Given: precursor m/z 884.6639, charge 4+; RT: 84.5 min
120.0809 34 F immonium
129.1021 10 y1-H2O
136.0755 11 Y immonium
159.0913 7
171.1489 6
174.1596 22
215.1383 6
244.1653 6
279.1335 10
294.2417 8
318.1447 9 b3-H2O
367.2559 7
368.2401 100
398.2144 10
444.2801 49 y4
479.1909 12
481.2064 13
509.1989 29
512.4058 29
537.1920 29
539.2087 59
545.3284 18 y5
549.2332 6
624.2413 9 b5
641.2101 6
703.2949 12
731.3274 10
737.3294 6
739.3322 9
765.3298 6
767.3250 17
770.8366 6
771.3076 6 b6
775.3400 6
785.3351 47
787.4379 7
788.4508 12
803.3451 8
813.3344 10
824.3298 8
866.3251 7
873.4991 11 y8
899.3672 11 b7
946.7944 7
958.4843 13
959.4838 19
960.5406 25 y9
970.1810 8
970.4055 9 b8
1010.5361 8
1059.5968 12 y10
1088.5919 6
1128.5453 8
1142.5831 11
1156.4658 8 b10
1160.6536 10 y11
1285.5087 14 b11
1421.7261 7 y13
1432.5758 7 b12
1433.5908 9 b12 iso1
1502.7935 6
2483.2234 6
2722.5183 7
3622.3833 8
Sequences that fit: {"YATC(+57.02)QFQAGEEFMTFSTLTC(+57.02)TVSNTLTPSIK selected as M+2": "90%"}
Theoretical neutral mass: 3532.6200 Da | Matched intensity: 30% | Cleavages seen: 14 of 30 | Source protein: Agglutinin-like protein 3 (ALS3, Q59L12) | Species: Candida albicans | Measured neutral mass: 3534.626 Da (M+2 peak) | Residues the ladder does not order: Y1-Q5, G9-E10, M13-L18, T19-C20, N24-L26, P28-K31

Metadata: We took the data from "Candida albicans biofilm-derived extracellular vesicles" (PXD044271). The material is from Candida albicans. Sample details: strain: SC5314; material: biofilm-derived extracellular vesicles; medium: RPMI 1640 with HEPES; time: 48 h biofilm growth. Digestion enzyme: trypsin. Data acquired on Q Exactive HF.